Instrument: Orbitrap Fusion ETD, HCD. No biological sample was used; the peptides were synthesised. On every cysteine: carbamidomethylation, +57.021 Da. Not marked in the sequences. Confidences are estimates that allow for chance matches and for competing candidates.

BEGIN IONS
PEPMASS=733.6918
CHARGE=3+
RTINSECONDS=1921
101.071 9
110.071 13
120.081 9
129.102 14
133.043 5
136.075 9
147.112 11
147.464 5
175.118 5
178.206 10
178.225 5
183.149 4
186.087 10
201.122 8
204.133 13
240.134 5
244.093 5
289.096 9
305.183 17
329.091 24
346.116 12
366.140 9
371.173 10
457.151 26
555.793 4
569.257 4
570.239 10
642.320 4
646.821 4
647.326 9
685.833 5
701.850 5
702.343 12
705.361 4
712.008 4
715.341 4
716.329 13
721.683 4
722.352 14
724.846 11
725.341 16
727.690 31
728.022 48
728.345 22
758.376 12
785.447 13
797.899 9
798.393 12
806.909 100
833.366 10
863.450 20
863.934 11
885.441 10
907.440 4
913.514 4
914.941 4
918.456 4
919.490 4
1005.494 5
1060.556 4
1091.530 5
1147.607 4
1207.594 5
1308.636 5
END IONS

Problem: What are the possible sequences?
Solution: QGCQLPGSSHSFQGPNLVTGK [near certain, 99%]

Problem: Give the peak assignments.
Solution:
a(1)+: 101.071
immonium H: 110.071
immonium F: 120.081
y(1)-H2O+: 129.102
immonium C(cam): 133.043
y(1)+: 147.112
b(2)+: 186.087
int VT: 201.122
y(2)+: 204.133
int CQ: 289.096
y(3)+: 305.183
b(3)-NH3+: 329.091
b(3)+: 346.116
b(4)-NH3+: 457.151
b(5)-H2O+: 569.257
b(11)++: 570.239
prec-H2O+++: 727.690
prec-NH3+++: 728.022
prec-NH3+++ 13C: 728.345
y(15)++: 758.376
y(8)+: 785.447
y(16)-H2O++: 797.899
y(16)-NH3++: 798.393
y(16)++: 806.909
b(16)-NH3++: 833.366
y(17)++: 863.450
y(9)+: 913.514
y(18)-H2O++: 918.456
y(10)+: 1060.556
y(11)+: 1147.607

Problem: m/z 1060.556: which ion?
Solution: m/z 1060.556 is y(10)+: the last 10 residues (FQGPNLVTGK), charge 1+.

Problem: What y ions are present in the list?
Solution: y1, y2, y3, y8, y9, y10, y11, y15, y16 and y17.

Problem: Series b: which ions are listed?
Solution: b2, b3 and b11.